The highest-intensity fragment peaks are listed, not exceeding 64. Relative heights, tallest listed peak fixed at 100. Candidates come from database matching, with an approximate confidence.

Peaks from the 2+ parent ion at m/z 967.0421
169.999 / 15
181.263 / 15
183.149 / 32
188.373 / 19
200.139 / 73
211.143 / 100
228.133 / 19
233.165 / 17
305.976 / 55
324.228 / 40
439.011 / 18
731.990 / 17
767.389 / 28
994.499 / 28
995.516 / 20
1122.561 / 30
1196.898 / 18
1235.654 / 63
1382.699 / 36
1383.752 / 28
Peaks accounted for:
767.39  y7+
994.50  y9+ +NI
1122.56  y10+ +Q
1235.65  y11+ +L
1382.70  y12+ +F
228.13  b2+ +NI
200.14  a2+
183.15  internal IP-CO
211.14  internal IP
324.23  internal IPL
Top hit: NIPLLFLQNITGFMVGR
Confidence: 0.90
Mods: none
Elemental formula: C90H145N23O22S
Monoisotopic mass: 1932.0655 Da
Intensity explained: 67%
Source protein: Methylcrotonoyl-CoA carboxylase beta chain, mitochondrial (MCCC2, Q9HCC0)
Protein positions: 395-411
Neutral mass: 1932.070 Da

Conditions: The sample is from Homo sapiens. Sample details: run type: fraction series; material: kidney cortex biopsy, pooled; fraction: gel slice 11. For digestion, trypsin was used. The mass spectrometer was Q Exactive HF.